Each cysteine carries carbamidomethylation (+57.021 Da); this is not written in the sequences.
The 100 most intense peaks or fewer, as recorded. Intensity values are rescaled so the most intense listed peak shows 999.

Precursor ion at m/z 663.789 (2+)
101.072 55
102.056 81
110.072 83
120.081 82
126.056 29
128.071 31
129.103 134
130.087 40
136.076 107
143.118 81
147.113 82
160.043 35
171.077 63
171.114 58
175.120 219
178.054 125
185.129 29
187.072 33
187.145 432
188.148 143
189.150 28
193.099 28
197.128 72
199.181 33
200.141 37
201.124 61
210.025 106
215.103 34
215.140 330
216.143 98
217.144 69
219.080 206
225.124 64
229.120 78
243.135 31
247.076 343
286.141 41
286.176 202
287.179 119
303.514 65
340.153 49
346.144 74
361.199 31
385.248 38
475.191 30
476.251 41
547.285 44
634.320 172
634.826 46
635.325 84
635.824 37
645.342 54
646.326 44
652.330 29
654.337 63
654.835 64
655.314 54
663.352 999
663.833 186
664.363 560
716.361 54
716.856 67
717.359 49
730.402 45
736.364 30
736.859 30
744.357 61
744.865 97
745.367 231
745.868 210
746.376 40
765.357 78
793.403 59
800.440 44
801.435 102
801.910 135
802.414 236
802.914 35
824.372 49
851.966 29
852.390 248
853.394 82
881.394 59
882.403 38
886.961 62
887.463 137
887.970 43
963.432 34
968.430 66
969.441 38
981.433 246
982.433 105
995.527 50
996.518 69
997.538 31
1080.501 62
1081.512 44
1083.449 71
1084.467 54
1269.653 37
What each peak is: 102.056 E immonium, 175.120 y1, 219.080 a2, 247.076 b2, 346.144 b3, 475.191 b4, 476.251 y4, 547.285 y5, 634.320 y6, 635.325 y6 13C, 765.357 y7, 852.390 y8, 853.394 y8 13C, 981.433 y9, 982.433 y9 13C, 1080.501 y10, 1081.512 y10 13C
Sequences that fit:
1. DMVESMSATAER [firm]
Mods: none; Chemical formula: C51H87N15O22S2; Calculated monoisotopic mass: 1325.5592 Da; Matched intensity: 22%; From protein: SpoVR family protein (KB449_07050, A0ABT6TD19); Residues: 125-136; Residues whose order the peaks leave open: D1-M2, T9-E11
Likely also present: ELDSGGDYQWR (2+, m/z 663.29): 243.135 b2, 361.199 y2, 824.372 y6, 881.394 y7, 968.430 y8, 1083.449 y9

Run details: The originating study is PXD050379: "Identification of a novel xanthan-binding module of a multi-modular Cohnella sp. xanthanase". The analysed material came from Cohnella sp. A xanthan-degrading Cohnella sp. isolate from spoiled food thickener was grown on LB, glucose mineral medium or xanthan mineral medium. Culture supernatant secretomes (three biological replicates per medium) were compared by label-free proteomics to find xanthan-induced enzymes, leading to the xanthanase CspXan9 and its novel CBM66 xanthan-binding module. Conditions of this sample: strain: 56 VKM B-36720; genome: JAZDQE000000000; material: culture supernatant (secretome); extract: in-gel tryptic digest. Digestion enzyme: trypsin. Instrument and fragmentation method: Q Exactive HF, HCD.